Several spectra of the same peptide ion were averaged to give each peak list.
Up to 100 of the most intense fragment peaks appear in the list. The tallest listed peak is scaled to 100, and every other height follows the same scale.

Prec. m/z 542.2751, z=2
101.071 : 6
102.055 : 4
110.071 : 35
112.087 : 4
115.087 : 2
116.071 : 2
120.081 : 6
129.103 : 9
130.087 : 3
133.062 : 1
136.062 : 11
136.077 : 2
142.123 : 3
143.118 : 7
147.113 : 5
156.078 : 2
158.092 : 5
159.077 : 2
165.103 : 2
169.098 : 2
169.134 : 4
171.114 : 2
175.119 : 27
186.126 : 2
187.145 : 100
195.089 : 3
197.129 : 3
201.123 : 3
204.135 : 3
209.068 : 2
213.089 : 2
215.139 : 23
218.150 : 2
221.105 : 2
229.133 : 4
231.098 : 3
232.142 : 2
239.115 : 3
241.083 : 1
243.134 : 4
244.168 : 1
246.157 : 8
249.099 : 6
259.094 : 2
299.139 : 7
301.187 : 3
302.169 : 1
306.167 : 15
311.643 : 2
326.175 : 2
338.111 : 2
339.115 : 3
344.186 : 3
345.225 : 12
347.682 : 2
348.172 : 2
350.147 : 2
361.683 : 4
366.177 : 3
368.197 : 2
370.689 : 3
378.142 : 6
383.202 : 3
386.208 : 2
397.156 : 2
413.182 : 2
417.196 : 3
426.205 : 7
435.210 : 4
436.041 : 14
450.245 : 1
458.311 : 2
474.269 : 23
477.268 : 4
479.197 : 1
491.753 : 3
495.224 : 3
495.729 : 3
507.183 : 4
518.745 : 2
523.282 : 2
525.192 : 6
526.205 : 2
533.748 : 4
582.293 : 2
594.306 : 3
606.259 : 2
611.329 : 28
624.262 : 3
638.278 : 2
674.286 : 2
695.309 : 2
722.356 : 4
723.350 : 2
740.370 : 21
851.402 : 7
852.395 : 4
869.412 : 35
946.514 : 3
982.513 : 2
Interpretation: TLEEHEVAR
Estimated confidence: 99%
Mods: none
Elemental formula: C45H74N14O17
Calculated mass: 1082.5356 Da
Cleavages seen: 8 of 8
Taxon: Escherichia coli
Fragment annotation:
175.119: y_1
246.157: y_2
345.225: y_3
474.269: y_4
611.329: y_5
306.167: y_5++
740.370: y_6
370.689: y_6++
869.412: y_7
435.210: y_7++
491.753: y_8++
215.139: b_2
344.186: b_3
158.092: y_1-NH3
229.133: y_2-NH3
594.306: y_5-NH3
722.356: y_6-H2O
723.350: y_6-NH3
361.683: y_6-H2O++
851.402: y_7-H2O
852.395: y_7-NH3
426.205: y_7-H2O++
197.129: b_2-H2O
326.175: b_3-H2O
187.145: a_2
143.118: int VA-CO
171.114: int VA
231.098: int EE-CO
241.083: int EE-H2O
243.134: int LE
259.094: int EE
348.172: int HEV-H2O
366.177: int HEV
495.224: int EHEV
525.192: int EEHE
102.055: Imm-E
110.071: Imm-H
112.087: Imm-R-NH3

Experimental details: The biological material was derived from Escherichia coli. Acquired with HCD fragmentation.